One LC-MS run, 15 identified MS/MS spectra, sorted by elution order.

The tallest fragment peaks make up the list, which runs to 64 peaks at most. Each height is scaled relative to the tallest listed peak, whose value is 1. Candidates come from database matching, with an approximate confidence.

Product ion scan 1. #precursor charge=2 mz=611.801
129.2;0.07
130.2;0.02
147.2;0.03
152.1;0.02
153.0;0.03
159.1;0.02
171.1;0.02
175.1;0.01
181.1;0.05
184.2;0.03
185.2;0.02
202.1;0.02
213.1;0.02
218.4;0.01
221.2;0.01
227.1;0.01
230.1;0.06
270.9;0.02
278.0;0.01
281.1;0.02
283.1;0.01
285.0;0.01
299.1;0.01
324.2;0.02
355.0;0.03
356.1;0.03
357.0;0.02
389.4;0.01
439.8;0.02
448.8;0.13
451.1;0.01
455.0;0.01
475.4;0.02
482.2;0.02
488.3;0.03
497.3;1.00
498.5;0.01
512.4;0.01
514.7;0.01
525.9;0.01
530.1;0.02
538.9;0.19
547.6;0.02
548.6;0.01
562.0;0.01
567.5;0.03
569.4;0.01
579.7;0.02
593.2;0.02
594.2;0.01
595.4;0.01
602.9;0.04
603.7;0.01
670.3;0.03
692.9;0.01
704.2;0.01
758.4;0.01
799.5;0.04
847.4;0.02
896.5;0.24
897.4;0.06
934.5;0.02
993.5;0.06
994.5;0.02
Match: AGTPPETSYTAK (99%)
Molecular formula: C53H83N13O20
Calculated mass: 1221.5877 Da
Measured neutral mass: 1221.587 Da
Fragment assignments: 147.2 y1; 670.3 y6; 799.5 y7; 896.5 y8; 448.8 y8 2+; 993.5 y9; 497.3 y9 2+; 230.1 b3; 488.3 y9-H2O 2+; 538.9 y10-H2O 2+; 213.1 b3-NH3; 202.1 a3; 602.9 precursor-H2O 2+; 897.4 y8 isotope; 994.5 y9 isotope

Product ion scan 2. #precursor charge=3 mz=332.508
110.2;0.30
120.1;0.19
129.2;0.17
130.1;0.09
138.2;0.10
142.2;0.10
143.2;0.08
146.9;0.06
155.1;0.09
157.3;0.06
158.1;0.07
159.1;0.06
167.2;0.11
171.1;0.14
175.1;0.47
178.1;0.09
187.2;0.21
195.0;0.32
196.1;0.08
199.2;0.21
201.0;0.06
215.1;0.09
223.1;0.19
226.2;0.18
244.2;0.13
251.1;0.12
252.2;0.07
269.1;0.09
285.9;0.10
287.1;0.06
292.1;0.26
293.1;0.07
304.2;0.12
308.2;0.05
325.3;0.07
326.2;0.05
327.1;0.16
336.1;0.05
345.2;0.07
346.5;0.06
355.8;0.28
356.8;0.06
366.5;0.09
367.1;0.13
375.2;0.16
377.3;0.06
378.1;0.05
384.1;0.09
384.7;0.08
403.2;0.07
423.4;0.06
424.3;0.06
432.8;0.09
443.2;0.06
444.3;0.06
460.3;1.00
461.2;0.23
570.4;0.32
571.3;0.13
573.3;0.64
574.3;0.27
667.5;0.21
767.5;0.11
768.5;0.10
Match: MPGHLGVER (99%)
Molecular formula: C42H70N14O12S
Calculated mass: 994.5018 Da
Measured neutral mass: 994.502 Da
Fragment assignments: 175.1 y1; 304.2 y2; 403.2 y3; 460.3 y4; 573.3 y5; 355.8 y6 2+; 767.5 y7; 384.1 y7 2+; 432.8 y8 2+; 423.4 b4; 158.1 y1-NH3; 443.2 y4-NH3; 110.2 imm(H); 461.2 y4 isotope; 574.3 y5 isotope

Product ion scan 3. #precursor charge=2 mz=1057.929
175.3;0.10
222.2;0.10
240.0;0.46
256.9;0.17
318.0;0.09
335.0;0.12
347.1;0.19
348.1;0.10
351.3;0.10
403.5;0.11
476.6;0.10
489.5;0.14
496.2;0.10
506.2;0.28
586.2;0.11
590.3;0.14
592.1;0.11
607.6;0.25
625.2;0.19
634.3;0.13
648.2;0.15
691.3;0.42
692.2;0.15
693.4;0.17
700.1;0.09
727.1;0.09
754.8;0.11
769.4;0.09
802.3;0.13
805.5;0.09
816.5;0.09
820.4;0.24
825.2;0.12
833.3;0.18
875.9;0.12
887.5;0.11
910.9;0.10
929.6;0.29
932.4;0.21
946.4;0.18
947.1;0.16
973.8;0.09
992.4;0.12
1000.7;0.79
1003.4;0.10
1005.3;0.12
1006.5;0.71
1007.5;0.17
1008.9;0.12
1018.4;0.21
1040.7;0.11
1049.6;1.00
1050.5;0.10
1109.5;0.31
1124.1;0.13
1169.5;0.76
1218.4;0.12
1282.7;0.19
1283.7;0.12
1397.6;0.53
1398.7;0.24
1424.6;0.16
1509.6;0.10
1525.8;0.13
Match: DAC[Carbamidomethyl]ENKDIYGEEGQGNC[Carbamidomethyl]R (99%)
Molecular formula: C82H127N27O35S2
Calculated mass: 2113.8429 Da
Measured neutral mass: 2113.843 Da
Fragment assignments: 175.3 y1; 506.2 y4; 634.3 y5; 691.3 y6; 820.4 y7; 1006.5 y9; 1169.5 y10; 1282.7 y11; 1397.6 y12; 1525.8 y13; 1000.7 y17 2+; 347.1 b3; 590.3 b5; 833.3 b7; 946.4 b8; 1109.5 b9; 1424.6 b12; 802.3 y7-H2O; 932.4 y8-NH3; 929.6 b8-NH3; 805.5 b14 2+ or a7; 692.2 y6 isotope; 1007.5 y9 isotope; 1283.7 y11 isotope; 1398.7 y12 isotope

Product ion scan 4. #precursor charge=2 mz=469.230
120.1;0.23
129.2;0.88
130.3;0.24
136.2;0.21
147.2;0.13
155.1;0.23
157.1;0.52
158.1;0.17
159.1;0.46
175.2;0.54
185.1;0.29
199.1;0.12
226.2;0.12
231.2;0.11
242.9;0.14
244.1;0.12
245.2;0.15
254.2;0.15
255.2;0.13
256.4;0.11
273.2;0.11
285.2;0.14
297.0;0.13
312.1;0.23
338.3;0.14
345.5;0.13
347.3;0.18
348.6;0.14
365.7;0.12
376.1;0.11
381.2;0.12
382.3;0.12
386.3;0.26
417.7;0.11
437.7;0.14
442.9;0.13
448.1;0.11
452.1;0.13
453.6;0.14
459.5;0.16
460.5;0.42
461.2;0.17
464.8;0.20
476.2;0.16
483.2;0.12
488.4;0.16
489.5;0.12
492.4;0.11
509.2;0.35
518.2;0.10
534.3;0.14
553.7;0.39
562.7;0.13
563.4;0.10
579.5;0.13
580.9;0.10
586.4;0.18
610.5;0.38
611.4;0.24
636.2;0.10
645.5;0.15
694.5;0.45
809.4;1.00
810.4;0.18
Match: KDAFWDR (98%)
Molecular formula: C43H60N12O12
Calculated mass: 936.4454 Da
Measured neutral mass: 936.445 Da
Fragment assignments: 175.2 y1; 476.2 y3; 694.5 y5; 809.4 y6; 157.1 y1-H2O; 273.2 y2-NH3; 226.2 b2-H2O; 460.5 precursor-H2O 2+; 120.1 imm(F); 159.1 imm(W); 810.4 y6 isotope

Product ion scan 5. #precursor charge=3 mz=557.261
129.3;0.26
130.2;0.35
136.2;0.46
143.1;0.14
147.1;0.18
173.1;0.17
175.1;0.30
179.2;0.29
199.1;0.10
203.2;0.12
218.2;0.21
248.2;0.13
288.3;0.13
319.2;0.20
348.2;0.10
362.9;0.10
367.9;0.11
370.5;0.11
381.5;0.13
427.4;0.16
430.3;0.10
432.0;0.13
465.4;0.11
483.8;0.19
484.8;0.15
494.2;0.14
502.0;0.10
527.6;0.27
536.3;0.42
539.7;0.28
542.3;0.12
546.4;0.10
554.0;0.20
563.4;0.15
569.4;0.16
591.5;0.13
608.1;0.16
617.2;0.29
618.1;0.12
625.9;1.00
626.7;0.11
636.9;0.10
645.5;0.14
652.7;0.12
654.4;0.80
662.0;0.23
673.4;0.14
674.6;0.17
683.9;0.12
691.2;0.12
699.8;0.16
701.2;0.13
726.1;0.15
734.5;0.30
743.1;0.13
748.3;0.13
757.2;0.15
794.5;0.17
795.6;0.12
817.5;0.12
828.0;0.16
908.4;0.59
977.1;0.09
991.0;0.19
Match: MAC[Carbamidomethyl]GPGEEDHLAALAK (90%)
Molecular formula: C69H112N20O24S2
Calculated mass: 1668.7600 Da
Measured neutral mass: 1668.761 Da
Fragment assignments: 147.1 y1; 218.2 y2; 625.9 y12 2+; 654.4 y13 2+; 734.5 y14 2+; 203.2 b2; 130.2 y1-NH3; 175.1 a2

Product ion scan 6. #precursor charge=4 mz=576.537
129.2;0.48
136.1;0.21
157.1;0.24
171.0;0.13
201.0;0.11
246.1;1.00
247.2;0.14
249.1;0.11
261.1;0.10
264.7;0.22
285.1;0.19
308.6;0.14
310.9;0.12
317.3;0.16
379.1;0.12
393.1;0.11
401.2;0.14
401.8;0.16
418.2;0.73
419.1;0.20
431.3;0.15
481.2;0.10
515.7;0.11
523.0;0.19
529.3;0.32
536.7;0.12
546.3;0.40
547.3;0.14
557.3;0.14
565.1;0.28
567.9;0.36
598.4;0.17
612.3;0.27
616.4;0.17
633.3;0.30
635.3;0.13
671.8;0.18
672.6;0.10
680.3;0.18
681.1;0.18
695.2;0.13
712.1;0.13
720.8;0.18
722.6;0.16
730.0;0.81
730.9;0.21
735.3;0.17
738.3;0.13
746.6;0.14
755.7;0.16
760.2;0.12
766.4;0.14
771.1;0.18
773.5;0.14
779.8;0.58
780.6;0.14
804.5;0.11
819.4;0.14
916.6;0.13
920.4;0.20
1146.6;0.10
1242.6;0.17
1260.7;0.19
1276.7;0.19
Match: AIGHSAEYDDSLKAVLSQGDAR (99%)
Molecular formula: C97H155N29O36
Calculated mass: 2302.1190 Da
Measured neutral mass: 2302.119 Da
Fragment assignments: 246.1 y2; 418.2 y4; 546.3 y5; 633.3 y6; 317.3 y6 2+; 746.6 y7; 916.6 y9; 523.0 y10 2+; 680.3 y13 2+; 738.3 y14 2+; 819.4 y15 2+; 379.1 b4; 1146.6 b11; 730.0 b14 2+; 779.8 b15 2+; 401.2 y4-NH3; 157.1 a2 or y1-H2O; 136.1 imm(Y); 419.1 y4 isotope; 547.3 y5 isotope

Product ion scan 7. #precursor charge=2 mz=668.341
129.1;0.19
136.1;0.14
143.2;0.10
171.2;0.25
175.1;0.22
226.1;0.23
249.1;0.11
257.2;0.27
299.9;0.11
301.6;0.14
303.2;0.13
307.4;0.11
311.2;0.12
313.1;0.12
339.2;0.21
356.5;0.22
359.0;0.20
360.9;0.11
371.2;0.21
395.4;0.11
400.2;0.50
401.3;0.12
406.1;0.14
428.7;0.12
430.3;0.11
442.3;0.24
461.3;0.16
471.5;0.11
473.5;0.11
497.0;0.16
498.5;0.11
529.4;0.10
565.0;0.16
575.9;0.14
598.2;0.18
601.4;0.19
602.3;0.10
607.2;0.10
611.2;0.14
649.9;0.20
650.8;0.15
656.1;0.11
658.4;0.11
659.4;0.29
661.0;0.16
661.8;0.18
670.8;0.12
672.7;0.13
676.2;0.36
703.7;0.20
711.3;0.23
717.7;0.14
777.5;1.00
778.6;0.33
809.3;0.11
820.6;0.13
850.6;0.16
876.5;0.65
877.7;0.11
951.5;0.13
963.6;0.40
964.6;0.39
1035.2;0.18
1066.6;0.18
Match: VAMASVTFEPGAR (99%)
Molecular formula: C58H94N16O18S
Calculated mass: 1334.6653 Da
Measured neutral mass: 1334.667 Da
Fragment assignments: 175.1 y1; 303.2 y3; 400.2 y4; 529.4 y5; 676.2 y6; 777.5 y7; 876.5 y8; 963.6 y9; 171.2 b2; 658.4 y6-H2O; 442.3 b5-H2O; 143.2 a2; 401.3 y4 isotope; 778.6 y7 isotope; 877.7 y8 isotope

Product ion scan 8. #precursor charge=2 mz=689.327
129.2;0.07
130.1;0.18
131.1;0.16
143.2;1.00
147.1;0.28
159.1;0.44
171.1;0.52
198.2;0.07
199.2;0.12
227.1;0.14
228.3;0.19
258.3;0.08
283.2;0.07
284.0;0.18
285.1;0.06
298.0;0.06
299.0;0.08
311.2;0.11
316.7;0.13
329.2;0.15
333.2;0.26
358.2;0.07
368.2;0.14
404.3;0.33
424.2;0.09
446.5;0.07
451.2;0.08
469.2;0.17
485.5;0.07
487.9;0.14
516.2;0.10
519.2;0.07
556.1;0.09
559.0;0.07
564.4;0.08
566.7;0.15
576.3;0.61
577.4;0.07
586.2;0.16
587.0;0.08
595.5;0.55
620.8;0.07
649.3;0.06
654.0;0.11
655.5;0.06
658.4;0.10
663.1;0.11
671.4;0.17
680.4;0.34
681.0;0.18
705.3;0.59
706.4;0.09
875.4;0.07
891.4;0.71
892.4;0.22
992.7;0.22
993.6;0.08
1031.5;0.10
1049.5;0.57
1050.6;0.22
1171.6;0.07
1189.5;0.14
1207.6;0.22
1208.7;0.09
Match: GLGTGTWEGDAWK (99%)
Molecular formula: C62H88N16O20
Calculated mass: 1376.6361 Da
Measured neutral mass: 1376.639 Da
Fragment assignments: 147.1 y1; 333.2 y2; 404.3 y3; 519.2 y4; 576.3 y5; 705.3 y6; 891.4 y7; 446.5 y7 2+; 1049.5 y9; 1207.6 y11; 171.1 b2; 228.3 b3; 329.2 b4; 129.2 y1-H2O; 130.1 y1-NH3; 1031.5 y9-H2O; 516.2 y9-H2O 2+; 566.7 y10-H2O 2+; 1189.5 y11-H2O; 595.5 y11-H2O 2+; 311.2 b4-H2O; 368.2 b5-H2O; 469.2 b6-H2O; 655.5 b7-H2O; 143.2 a2; 358.2 a5; 680.4 precursor-H2O 2+; 159.1 imm(W); 577.4 y5 isotope; 706.4 y6 isotope; 892.4 y7 isotope; 1050.6 y9 isotope; 1208.7 y11 isotope

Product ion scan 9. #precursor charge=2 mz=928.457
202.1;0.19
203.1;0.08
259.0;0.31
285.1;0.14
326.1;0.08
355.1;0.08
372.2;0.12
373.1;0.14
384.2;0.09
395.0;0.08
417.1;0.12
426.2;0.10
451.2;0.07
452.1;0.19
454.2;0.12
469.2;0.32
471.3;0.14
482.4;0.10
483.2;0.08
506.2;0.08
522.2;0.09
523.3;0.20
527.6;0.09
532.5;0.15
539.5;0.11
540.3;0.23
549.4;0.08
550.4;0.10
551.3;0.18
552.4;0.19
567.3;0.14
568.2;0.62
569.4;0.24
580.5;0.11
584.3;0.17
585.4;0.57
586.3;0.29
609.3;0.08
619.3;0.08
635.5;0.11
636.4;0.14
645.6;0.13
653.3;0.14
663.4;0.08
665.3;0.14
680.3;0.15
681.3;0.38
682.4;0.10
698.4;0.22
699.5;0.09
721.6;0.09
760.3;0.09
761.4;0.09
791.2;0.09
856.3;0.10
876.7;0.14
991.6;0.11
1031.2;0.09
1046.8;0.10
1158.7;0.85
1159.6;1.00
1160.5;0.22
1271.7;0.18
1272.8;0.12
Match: NSGLNVIPADDLDDAAQK (90%)
Molecular formula: C77H126N22O31
Calculated mass: 1854.8959 Da
Measured neutral mass: 1854.899 Da
Fragment assignments: 532.5 y5; 1158.7 y11; 1271.7 y12; 636.4 y12 2+; 202.1 b2; 259.0 b3; 372.2 b4; 585.4 b6; 698.4 b7; 355.1 b4-NH3; 469.2 b5-NH3; 567.3 b6-H2O; 568.2 b6-NH3; 680.3 b7-H2O; 681.3 b7-NH3; 569.4 b6-NH3 isotope; 586.3 b6 isotope; 682.4 b7-NH3 isotope; 699.5 b7 isotope; 1272.8 y12 isotope

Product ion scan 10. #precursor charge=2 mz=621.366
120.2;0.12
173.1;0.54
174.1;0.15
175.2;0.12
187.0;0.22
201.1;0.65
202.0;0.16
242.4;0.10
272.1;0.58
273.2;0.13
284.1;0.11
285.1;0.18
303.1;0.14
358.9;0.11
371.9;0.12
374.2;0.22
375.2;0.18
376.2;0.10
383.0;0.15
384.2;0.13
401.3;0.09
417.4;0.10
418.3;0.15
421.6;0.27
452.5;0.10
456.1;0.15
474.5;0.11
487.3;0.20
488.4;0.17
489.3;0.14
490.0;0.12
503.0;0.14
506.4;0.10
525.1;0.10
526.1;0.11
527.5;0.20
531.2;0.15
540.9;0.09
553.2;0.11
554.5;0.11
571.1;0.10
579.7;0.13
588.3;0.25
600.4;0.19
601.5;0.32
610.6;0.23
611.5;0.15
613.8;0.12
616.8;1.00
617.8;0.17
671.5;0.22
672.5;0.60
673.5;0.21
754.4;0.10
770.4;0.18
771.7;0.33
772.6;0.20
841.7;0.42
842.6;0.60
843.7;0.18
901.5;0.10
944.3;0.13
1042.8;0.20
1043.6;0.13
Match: SLAEAVALIAQR (99%)
Molecular formula: C54H96N16O17
Calculated mass: 1240.7139 Da
Measured neutral mass: 1240.717 Da
Fragment assignments: 303.1 y2; 374.2 y3; 487.3 y4; 600.4 y5; 671.5 y6; 770.4 y7; 841.7 y8; 201.1 b2; 272.1 b3; 401.3 b4; 571.1 b6; 285.1 y2-H2O; 553.2 b6-H2O; 173.1 a2

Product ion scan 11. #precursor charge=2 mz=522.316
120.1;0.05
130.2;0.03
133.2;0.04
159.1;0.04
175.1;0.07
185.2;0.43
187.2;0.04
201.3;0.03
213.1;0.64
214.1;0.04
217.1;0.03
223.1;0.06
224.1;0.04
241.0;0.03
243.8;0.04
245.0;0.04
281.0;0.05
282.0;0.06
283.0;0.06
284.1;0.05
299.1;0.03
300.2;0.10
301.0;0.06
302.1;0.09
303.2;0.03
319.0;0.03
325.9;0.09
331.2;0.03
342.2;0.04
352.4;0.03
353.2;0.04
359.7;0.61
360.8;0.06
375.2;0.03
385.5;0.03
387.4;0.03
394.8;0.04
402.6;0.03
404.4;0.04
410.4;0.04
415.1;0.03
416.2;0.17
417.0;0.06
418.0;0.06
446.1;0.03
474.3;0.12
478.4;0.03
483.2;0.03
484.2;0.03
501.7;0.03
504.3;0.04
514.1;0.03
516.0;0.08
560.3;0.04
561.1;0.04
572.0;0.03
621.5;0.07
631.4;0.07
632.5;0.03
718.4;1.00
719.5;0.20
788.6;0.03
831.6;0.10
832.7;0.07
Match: LVIPFLGER (99%)
Molecular formula: C50H82N12O12
Calculated mass: 1042.6175 Da
Measured neutral mass: 1042.617 Da
Fragment assignments: 175.1 y1; 474.3 y4; 621.5 y5; 718.4 y6; 359.7 y6 2+; 831.6 y7; 416.2 y7 2+; 213.1 b2; 302.1 y5-H2O 2+; 185.2 a2; 120.1 imm(F); 719.5 y6 isotope; 832.7 y7 isotope

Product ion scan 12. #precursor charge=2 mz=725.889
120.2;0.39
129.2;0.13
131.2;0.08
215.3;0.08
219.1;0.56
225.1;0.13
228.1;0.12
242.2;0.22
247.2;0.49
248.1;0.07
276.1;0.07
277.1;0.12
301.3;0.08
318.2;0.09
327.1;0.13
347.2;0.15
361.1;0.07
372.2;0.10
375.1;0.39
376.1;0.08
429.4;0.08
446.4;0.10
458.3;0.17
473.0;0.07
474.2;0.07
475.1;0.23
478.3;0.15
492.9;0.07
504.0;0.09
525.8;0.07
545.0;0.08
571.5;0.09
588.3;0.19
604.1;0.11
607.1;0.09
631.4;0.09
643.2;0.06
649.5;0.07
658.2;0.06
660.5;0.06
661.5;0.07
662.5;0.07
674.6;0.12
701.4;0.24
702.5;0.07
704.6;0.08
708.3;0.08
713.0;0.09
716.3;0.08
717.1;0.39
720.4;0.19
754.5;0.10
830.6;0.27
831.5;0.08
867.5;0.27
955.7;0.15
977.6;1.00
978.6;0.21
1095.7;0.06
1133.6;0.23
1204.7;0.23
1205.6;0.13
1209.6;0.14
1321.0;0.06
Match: VFAGVFEIINGER (99%)
Molecular formula: C67H103N17O19
Calculated mass: 1449.7616 Da
Measured neutral mass: 1449.763 Da
Fragment assignments: 361.1 y3; 475.1 y4; 588.3 y5; 701.4 y6; 830.6 y7; 977.6 y8; 1133.6 y10; 1204.7 y11; 247.2 b2; 318.2 b3; 375.1 b4; 474.2 b5; 458.3 y4-NH3; 301.3 b3-NH3; 219.1 a2; 347.2 a4; 446.4 a5; 717.1 precursor-H2O 2+; 120.2 imm(F); 376.1 b4 isotope; 702.5 y6 isotope; 831.5 y7 isotope; 978.6 y8 isotope; 1205.6 y11 isotope

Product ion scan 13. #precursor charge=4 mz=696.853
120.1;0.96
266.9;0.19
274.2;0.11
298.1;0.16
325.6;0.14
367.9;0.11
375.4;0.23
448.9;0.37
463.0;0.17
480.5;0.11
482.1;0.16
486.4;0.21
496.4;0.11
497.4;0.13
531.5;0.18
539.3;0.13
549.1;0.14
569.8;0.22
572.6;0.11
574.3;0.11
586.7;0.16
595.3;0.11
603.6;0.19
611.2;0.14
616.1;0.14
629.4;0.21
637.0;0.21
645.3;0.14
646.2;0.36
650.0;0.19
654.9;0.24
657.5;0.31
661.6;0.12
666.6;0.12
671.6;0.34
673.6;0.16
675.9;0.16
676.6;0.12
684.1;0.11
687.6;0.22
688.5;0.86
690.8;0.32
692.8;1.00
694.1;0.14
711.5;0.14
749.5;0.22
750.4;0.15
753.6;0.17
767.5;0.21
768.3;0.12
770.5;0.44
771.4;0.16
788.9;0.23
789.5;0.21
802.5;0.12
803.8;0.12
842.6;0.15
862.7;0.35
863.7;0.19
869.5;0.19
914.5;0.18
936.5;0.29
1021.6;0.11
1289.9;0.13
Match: HGDTALATFFFATDPDGYKIEVIQK (99%)
Molecular formula: C129H190N30O39
Calculated mass: 2783.3806 Da
Measured neutral mass: 2783.383 Da
Fragment assignments: 616.1 y5; 1289.9 y11; 753.6 y13 2+; 788.9 y14 2+; 862.7 y15 2+; 936.5 y16 2+; 673.6 y17 3+; 482.1 b5; 595.3 b6; 298.1 b6 2+; 767.5 b8; 914.5 b9; 531.5 b10 2+; 690.8 b13 2+; 711.5 y6-H2O; 120.1 imm(F); 768.3 b8 isotope

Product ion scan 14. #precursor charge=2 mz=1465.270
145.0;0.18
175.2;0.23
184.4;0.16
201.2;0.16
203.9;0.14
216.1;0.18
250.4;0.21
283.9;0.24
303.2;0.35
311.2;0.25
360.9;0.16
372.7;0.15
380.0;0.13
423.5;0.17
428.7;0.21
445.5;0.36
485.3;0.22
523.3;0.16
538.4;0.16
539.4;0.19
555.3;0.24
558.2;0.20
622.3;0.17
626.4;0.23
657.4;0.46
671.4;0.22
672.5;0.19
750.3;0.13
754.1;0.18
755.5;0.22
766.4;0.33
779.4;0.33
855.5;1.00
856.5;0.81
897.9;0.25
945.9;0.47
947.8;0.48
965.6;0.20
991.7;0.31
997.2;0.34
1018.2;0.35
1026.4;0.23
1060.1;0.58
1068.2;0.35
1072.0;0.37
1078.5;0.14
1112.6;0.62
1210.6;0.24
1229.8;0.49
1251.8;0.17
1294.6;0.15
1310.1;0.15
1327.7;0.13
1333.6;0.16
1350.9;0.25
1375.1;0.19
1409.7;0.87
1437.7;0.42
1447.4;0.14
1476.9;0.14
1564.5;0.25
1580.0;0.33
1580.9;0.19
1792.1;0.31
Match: DQVTNLEQPILVVAQAVQQPTPQEQR (90%)
Molecular formula: C126H209N37O43
Calculated mass: 2928.5305 Da
Measured neutral mass: 2928.525 Da
Fragment assignments: 175.2 y1; 303.2 y2; 657.4 y5; 855.5 y7; 1210.6 y10; 1409.7 y12; 1580.0 y14; 1792.1 y16; 1294.6 y23 2+; 558.2 b5; 671.4 b6; 1251.8 b11; 1350.9 b12; 965.6 y8-H2O; 1333.6 b12-NH3; 216.1 a2; 1580.9 y14 isotope

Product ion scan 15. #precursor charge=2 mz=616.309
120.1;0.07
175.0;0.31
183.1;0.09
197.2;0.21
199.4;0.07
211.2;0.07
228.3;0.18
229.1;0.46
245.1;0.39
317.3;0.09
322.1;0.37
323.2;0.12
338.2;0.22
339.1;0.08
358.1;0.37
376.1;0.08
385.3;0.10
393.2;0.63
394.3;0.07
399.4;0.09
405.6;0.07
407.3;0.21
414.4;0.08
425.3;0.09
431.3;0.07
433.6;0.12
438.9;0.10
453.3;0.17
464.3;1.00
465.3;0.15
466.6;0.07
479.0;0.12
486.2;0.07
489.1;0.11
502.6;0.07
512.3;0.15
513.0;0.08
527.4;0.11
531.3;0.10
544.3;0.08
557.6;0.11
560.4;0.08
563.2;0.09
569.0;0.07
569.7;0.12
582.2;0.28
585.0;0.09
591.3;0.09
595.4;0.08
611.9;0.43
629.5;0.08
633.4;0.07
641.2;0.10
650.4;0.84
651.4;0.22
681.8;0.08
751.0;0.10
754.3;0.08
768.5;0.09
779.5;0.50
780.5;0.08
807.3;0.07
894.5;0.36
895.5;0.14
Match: [Gln->pyro-Glu]-QILDEWAAFR (99%)
Molecular formula: C58H82N14O16
Calculated mass: 1230.6033 Da
Measured neutral mass: 1230.603 Da
Fragment assignments: 175.0 y1; 322.1 y2; 393.2 y3; 464.3 y4; 650.4 y5; 779.5 y6; 894.5 y7; 338.2 b3; 453.3 b4; 582.2 b5; 768.5 b6; 376.1 y3-NH3; 633.4 y5-NH3; 197.2 a2; 425.3 a4; 120.1 imm(F); 394.3 y3 isotope; 465.3 y4 isotope; 651.4 y5 isotope; 780.5 y6 isotope; 895.5 y7 isotope

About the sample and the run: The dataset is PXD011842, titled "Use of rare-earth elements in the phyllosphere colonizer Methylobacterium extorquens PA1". The sample was sourced from Methylorubrum extorquens PA1. Cells lysed in 8 M urea by sonication, reduced with TCEP, alkylated with iodoacetamide, trypsin-digested, C18-desalted; nanoLC on a 50 cm EASY-Spray C18 column, Orbitrap Fusion DDA top-speed with HCD and ion-trap MS2. The sample: strain: PA1; material: bacterial cells; setting: in planta (Arabidopsis thaliana phyllosphere). Enzyme: trypsin. Precursors were fragmented using HCD; instrument: Orbitrap Fusion. Fragments were measured at unit resolution, so match them within 0.5 m/z.